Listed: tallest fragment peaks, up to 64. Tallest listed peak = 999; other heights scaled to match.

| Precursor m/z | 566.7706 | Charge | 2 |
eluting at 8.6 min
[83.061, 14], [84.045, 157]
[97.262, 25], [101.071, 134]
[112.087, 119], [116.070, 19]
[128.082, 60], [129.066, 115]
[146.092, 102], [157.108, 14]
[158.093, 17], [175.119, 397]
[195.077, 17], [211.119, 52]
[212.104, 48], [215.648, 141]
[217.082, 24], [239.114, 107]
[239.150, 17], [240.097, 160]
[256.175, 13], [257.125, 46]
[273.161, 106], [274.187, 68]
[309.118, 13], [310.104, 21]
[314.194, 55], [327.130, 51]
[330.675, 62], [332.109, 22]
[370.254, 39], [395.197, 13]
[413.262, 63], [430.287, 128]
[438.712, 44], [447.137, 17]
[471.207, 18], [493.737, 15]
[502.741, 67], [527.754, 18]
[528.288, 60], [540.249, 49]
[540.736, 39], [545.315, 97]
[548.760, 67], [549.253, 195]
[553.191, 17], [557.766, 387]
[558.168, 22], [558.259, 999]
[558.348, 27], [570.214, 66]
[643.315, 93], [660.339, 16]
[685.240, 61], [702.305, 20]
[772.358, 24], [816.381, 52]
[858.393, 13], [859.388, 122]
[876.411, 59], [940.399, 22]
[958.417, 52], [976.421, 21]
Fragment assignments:
ion	m/z
y1	175.119
y3	430.287
y4	545.315
y4²⁺	273.161
y5	660.339
y5²⁺	330.675
y6²⁺	395.197
y7	876.411
y7²⁺	438.712
y8²⁺	502.741
b2	257.125
b8	958.417
y1-H2O	157.108
y1-NH3	158.093
y2-NH3	314.194
y3-NH3	413.262
y4-NH3	528.288
y5-NH3	643.315
y6-NH3	772.358
y7-NH3	859.388
y8-H2O²⁺	493.737
b2-H2O	239.114
b2-NH3	240.097
b3-NH3	327.130
b5-H2O	570.214
b6-H2O	685.240
a1	101.071
precursor-H2O²⁺	557.766
precursor-NH3²⁺	558.259
SE internal	217.082
VR internal	256.175
SED internal	332.109
SEDD internal	447.137
imm(E-H2O)	84.045
imm(R-NH3)	112.087
First choice: QQSEDDVRR
Confidence: 99%
Monoisotopic mass: 1131.5269 Da | Error: -0.2 ppm | Share of listed intensity explained: 74% | Backbone bonds with an ion: 7 of 8 | Protein's organism: Homo sapiens | Measured neutral mass: 1131.527 Da | Order taken from the database: V7-R8

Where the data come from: The specimen is from Homo sapiens. Conditions of this sample: method: Orbitrap Fusion Lumos, label-free. Protein digestion was performed with trypsin. Fragmentation type: HCD.